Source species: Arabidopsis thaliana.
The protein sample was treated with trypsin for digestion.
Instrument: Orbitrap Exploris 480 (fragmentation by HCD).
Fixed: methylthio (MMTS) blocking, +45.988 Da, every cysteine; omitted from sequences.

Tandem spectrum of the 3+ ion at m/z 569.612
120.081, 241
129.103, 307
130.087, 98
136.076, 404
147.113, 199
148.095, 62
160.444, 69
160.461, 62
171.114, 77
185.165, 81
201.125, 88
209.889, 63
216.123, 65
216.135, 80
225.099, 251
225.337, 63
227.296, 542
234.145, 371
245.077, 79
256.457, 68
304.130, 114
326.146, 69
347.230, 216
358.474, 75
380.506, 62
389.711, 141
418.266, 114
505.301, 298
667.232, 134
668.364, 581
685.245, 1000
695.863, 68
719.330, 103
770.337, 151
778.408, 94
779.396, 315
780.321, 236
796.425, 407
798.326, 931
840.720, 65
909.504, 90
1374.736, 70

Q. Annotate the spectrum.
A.
y1-H2O+	129.103
y1-NH3+	130.087
Y immonium	136.076
y1+	147.113
y4-NH3++	201.125
y2-H2O+	216.135
b2+	225.099
y2+	234.145
internal DE	245.077
b3+	326.146
y3+	347.230
y7-H2O++	389.711
y4+	418.266
y5+	505.301
b6-H2O+	667.232
y6+	668.364
b6+	685.245
a7+	770.337
y7-H2O+	778.408
y7-NH3+	779.396
b7-H2O+	780.321
y7+	796.425
b7+	798.326
y8+	909.504

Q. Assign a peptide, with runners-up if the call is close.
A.
#1 SHTDEDLLQYSALSK - 99%

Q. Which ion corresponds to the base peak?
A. m/z 685.245 corresponds to b6+, i.e. the first 6 residues (SHTDED), charge 1+.

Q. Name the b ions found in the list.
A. b2, b3, b6 and b7.

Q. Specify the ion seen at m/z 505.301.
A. m/z 505.301 is labelled y5+, which refers to the last 5 residues (SALSK), charge 1+.

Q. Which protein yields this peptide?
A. Transducin family protein / WD-40 repeat family protein (At2g46560, F4IJ68), residues 1626 to 1640; it is shared, with other genes numbering 5.